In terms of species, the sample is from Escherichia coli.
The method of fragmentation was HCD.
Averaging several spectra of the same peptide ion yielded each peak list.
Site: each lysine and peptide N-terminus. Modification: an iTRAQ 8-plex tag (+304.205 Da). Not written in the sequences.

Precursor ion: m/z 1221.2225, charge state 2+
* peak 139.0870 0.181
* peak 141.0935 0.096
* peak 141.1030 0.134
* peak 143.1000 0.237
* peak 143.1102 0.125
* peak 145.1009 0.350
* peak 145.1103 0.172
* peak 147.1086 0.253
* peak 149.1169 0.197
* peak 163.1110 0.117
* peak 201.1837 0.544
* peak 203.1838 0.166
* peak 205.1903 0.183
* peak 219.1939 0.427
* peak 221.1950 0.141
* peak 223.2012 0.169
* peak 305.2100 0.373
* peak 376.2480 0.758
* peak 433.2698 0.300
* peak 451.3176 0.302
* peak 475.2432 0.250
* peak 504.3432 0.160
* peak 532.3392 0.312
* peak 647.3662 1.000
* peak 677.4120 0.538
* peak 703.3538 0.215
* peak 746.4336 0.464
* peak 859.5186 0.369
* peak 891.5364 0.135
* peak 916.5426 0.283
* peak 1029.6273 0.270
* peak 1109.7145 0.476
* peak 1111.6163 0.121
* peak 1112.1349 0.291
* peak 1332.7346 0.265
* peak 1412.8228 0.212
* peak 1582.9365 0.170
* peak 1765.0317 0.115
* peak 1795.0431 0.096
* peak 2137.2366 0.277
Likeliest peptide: AGVDVLGISTDKPEK
Match probability: 99%
Other possibilities: none
Matched intensity: 57% | Protein match: Peroxiredoxin Bcp (bcp, P0AE52) | Species: Escherichia coli
Fragment assignments: whole tag 305.2100 | b1+ 376.2480 | b2+ 433.2698 | y1+ 451.3176 | a3+ 504.3432 | b3+ 532.3392 | b4+ 647.3662 | y3+ 677.4120 | b5+ 746.4336 | b6+ 859.5186 | b7+ 916.5426 | b8+ 1029.6273 | y4+ 1109.7145 | b11+ 1332.7346 | y7+ 1412.8228 | y9+ 1582.9365 | b12+ 1765.0317